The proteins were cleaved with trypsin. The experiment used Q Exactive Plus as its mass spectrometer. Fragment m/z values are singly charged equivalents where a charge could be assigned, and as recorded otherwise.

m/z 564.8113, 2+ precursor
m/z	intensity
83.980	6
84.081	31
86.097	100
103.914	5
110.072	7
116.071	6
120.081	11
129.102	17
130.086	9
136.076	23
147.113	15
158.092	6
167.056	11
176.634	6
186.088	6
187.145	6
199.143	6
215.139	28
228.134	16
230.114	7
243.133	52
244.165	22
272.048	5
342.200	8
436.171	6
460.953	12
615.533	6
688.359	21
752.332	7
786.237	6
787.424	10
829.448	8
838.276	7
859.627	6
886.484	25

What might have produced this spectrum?
1. IEVVSDIEPK (99%)

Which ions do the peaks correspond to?
m/z 84.081: imm(K-NH3)
m/z 86.097: imm(L/I)
m/z 129.102: y1-H2O
m/z 130.086: y1-NH3
m/z 147.113: y1
m/z 199.143: int. VV
m/z 215.139: a2
m/z 243.133: b2
m/z 244.165: y2
m/z 342.200: b3
m/z 688.359: y6
m/z 787.424: y7
m/z 886.484: y8

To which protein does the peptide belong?
Glutamine cyclotransferase (SAMN05444388_10239, A0A1M5IDX9), residues 111 to 120.